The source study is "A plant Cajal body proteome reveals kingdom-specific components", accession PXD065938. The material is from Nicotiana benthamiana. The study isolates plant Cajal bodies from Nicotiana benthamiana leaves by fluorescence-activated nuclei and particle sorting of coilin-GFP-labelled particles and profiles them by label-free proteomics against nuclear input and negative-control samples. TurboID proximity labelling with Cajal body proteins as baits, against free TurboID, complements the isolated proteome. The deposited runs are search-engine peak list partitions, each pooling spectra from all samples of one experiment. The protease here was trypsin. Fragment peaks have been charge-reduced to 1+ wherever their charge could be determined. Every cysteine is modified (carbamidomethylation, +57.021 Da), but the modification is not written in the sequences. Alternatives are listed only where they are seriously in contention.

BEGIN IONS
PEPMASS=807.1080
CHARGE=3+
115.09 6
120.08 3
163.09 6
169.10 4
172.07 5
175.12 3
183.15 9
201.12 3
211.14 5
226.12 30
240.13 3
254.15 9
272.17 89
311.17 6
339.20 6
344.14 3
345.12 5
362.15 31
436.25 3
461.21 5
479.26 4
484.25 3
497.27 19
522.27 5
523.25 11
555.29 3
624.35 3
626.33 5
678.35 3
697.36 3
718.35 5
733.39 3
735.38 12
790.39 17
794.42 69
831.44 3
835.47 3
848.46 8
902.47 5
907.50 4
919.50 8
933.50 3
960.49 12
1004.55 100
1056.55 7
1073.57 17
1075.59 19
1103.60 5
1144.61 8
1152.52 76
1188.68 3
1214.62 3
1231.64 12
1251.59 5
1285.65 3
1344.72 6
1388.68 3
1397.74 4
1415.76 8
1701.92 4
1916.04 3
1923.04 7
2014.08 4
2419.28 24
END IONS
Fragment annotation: y1+ (175.12); y2+ (272.17); y4+ (484.25); y5+ (555.29); y6+ (626.33); y7+ (697.36); y8+ (794.42); y9+ (907.50); y10+ (1004.55); y11+ (1075.59); y12+ (1188.68); y19+ (1923.04); b5+ (497.27); b8+ (835.47); b12+ (1231.64); b13+ (1344.72); b14+ (1415.76); b3-H2O+ (254.15); b5-H2O+ (479.26); b12-NH3+ (1214.62); b14-H2O+ (1397.74); int(AP) (169.10); int(NG) (172.07); int(LP-CO) (183.15); int(SL) (201.12); int(LP) (211.14); int(PQ) (226.12); int(PAA) (240.13); int(PAAA) (311.17); int(LPQ) (339.20); int(LPQP) (436.25); int(PAAAPD) (523.25); int(PQPLQN) (678.35)
Peptide candidates:
#1 ASLPQPLQNGPQLAPLPAAAPDPR: 99%
Calculated monoisotopic mass: 2418.3019 Da | Precursor mass error: +0.1 ppm | Matched intensity: 61% | Backbone bonds with an ion: 13 of 23 | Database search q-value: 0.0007 | Neutral mass: 2418.302 Da | Order not fixed by the main ion series: A1-Q5, P6-Q8, N9-Q12, P21-D22